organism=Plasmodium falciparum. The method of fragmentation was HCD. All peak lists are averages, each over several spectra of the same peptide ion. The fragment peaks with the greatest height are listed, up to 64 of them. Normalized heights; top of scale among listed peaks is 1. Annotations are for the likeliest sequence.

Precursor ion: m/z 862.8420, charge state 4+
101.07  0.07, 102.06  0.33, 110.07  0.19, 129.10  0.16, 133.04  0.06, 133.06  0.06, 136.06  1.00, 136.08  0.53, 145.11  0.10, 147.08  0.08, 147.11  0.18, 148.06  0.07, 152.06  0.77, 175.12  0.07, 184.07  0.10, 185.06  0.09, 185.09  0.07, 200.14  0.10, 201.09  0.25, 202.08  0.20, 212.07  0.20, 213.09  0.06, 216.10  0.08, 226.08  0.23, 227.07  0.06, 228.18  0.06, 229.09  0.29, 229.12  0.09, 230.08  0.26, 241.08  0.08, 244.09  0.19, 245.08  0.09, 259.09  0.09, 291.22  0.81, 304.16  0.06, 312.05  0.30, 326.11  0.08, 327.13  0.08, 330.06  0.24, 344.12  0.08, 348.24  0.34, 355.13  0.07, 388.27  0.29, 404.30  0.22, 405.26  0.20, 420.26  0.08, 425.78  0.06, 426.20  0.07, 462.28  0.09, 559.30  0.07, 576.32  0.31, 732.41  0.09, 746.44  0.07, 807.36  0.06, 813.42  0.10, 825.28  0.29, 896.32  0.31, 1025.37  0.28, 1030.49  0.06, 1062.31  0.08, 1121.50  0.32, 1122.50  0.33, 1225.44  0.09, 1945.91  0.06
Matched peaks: y1 (291.22), y2 (348.24), y3 (462.28), y4 (576.32), y6 (732.41), b5 (825.28), b6 (896.32), b7 (1025.37), b9 (1225.44), y4-NH3 (559.30), Imm-E (102.06), Imm-C(cam) (133.04), tag ion (145.11)
Best match: [iTRAQ4plex]-M[Oxidation]C[Carbamidomethyl]DEEAEAEENVEMDGEEDNDDGVNNGK[iTRAQ4plex] [90%]
Chemical formula: C127[13C]6H206N36[15N]2O63S3
Calculated mass: 3447.3388 Da
Cleavages seen: 9 of 27
Residues the ladder does not order: M1-E5, A8-E9, E10-D22, G23-V24